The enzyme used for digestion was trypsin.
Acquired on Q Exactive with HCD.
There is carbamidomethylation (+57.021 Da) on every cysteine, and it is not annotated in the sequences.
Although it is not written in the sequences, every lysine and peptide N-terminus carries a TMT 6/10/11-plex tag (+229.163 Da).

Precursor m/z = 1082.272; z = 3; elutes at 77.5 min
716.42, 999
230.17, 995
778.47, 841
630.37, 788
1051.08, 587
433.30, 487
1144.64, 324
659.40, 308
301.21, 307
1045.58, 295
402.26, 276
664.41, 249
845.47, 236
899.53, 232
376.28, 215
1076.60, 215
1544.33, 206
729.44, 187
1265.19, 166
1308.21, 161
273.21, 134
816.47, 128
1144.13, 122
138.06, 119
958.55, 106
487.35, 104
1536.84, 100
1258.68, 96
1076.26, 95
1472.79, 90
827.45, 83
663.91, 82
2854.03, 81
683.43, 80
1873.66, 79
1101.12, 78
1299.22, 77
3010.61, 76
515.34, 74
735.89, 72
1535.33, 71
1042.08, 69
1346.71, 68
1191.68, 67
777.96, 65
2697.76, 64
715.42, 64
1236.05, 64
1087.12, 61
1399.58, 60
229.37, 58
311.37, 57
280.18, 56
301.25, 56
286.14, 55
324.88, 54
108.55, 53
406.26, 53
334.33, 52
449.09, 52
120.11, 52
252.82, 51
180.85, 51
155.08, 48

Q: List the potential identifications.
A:
  ATIDVSGPKLDIETSDVSLEGPEGK - 0.99

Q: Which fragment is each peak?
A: 155.08 int. GP, 230.17 intact tag, 273.21 a1+, 301.21 b1+, 376.28 y1+, 402.26 b2+, 433.30 y2+, 487.35 a3+, 515.34 b3+, 630.37 b4+, 659.40 y4+, 664.41 b9++, 683.43 int. PKLD, 716.42 y5+, 729.44 b5+, 778.47 b11++, 816.47 b6+, 827.45 y6-H2O+, 845.47 y6+, 899.53 b13++, 958.55 y7+, 1042.08 b16-H2O++, 1045.58 y8+, 1051.08 b16++, 1076.26 parent-H2O+++, 1076.60 parent-NH3+++, 1144.13 b18++, 1144.64 y9+, 1191.68 b19-H2O++, 1258.68 y20++, 1265.19 b20++, 1299.22 y21-H2O++, 1308.21 y21++, 1346.71 y11+, 1472.79 y24++

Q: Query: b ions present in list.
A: b1, b2, b3, b4, b5, b6, b9, b11, b13, b16, b18 and b20.

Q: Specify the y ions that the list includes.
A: y1, y2, y4, y5, y6, y7, y8, y9, y11, y20, y21 and y24.